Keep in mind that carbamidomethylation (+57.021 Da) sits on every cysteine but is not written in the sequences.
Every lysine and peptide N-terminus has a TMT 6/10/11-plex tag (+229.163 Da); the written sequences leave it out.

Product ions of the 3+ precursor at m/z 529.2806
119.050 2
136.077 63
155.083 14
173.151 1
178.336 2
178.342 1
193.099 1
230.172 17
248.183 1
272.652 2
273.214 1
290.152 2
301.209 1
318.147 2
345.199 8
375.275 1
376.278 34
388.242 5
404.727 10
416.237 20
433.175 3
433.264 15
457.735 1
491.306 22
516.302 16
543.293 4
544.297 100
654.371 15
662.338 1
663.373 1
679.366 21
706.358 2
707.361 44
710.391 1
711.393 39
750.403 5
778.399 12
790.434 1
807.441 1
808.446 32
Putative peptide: DAQYAPGYDK
Match probability: 99%
Modified residues: only the fixed ones | Molecular formula: C66[13C]8H110N14[15N]2O22 | Mass error: +0.6 ppm | Cleavages seen: 9 of 9 | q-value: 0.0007 | Protein: Complement factor B (CFB, P00751) | Residues: 659-668 | Precursor neutral mass: 1584.820 Da | Order taken from the database: none
Peak identities: 136.077 [Y immonium], 155.083 [internal PG], 230.172 [cleaved tag], 318.147 [internal PGY], 345.199 [b1], 376.278 [y1], 388.242 [a2], 404.727 [y5++], 416.237 [b2], 433.175 [internal PGYD], 491.306 [y2], 516.302 [a3], 544.297 [b3], 654.371 [y3], 679.366 [a4], 707.361 [b4], 711.393 [y4], 750.403 [a5], 778.399 [b5], 790.434 [y5-H2O], 808.446 [y5]

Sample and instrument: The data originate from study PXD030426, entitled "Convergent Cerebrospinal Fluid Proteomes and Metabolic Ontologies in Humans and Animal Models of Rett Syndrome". Species listed for the study: Homo sapiens and Rattus norvegicus. The protease used was trypsin. MS/MS on Orbitrap Fusion Lumos, fragmentation by HCD.